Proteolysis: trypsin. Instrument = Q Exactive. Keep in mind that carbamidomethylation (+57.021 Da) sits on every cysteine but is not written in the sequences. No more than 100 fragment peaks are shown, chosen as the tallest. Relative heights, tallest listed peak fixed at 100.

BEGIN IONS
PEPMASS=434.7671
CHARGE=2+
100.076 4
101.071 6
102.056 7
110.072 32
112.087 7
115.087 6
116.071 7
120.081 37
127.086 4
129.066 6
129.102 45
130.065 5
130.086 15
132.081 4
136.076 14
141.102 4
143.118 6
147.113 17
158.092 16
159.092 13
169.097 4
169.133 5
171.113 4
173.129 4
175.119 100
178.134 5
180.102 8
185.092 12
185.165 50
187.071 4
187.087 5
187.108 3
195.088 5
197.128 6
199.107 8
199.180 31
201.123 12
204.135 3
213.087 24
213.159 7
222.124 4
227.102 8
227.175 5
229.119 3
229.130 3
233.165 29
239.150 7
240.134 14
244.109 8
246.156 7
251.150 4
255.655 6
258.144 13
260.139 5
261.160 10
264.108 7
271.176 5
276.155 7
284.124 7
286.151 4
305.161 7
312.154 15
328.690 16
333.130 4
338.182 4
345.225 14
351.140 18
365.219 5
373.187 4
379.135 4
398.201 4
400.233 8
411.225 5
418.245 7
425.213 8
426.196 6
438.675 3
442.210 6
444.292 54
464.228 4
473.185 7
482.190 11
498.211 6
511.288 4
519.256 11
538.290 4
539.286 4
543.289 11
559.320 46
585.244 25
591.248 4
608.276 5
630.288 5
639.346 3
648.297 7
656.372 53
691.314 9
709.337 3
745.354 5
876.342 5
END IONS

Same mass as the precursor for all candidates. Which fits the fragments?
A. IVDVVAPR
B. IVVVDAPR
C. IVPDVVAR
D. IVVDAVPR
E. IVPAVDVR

C, peptide IVPDVVAR.

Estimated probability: 0.99
Peaks accounted for:
- y1+, 175.119
- y4+, 444.292
- y6+, 656.372
- a2+, 185.165
- y5+, 559.320
- y6++, 328.690
- y1-NH3+, 158.092
- internal-VPD, 312.154
- y3+, 345.225
- immonium R-NH3, 112.087
- b2+, 213.159
- y2+, 246.156
- internal-VPDV, 411.225
- y2-NH3+, 229.130
- y6-NH3+, 639.346